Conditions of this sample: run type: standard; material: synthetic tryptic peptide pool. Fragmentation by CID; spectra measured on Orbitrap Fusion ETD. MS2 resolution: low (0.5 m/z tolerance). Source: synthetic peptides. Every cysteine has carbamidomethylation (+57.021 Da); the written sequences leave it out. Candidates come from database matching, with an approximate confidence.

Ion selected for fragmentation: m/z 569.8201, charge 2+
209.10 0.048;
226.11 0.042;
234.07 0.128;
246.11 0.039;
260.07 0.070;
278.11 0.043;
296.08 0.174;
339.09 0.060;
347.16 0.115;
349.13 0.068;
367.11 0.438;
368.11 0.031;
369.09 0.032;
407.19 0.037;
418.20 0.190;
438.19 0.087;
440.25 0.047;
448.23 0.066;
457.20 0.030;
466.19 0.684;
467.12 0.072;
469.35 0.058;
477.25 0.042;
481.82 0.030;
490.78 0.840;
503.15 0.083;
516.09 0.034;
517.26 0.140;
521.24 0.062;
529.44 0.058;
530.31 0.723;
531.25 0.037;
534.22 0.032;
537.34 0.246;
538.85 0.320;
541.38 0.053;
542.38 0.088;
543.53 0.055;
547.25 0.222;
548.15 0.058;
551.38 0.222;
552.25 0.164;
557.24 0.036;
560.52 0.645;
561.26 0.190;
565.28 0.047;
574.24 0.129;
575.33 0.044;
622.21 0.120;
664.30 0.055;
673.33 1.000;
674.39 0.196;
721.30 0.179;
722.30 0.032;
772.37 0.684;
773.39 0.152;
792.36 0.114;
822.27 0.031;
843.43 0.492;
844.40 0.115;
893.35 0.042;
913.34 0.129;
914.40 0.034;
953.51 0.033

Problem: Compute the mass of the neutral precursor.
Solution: Evaluating 2 × (m/z − 1.00728) gives 1137.626 Da.

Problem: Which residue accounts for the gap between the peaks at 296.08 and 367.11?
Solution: Gap 71.03: alanine (A), residue mass 71.04.

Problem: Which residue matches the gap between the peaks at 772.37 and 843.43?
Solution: Measured gap 71.06 versus residue mass 71.04: a match to alanine (A).

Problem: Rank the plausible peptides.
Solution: GTHAVVGVATAR
Confidence: 99%
Runners-up: -

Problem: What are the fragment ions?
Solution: y2 at 246.11; b3-H2O at 278.11; b3 at 296.08; a4 at 339.09; y3 at 347.16; b4-H2O at 349.13; b4 at 367.11; b4+i at 368.11; y4 at 418.20; a5 at 438.19; b5-H2O at 448.23; b5 at 466.19; b5+i at 467.12; y10^2 at 490.78; y5 at 517.26; y11^2 at 541.38; b6-H2O at 547.25; b6-H2O+i at 548.15; y6-NH3 at 557.24; p-H2O^2 at 560.52; b6 at 565.28; y6 at 574.24; y6+i at 575.33; b7 at 622.21; y7 at 673.33; y7+i at 674.39; b8 at 721.30; b8+i at 722.30; y8 at 772.37; y8+i at 773.39; b9 at 792.36; y9 at 843.43; y9+i at 844.40; b10 at 893.35

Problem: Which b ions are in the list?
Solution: b3, b4, b5, b6, b7, b8, b9 and b10.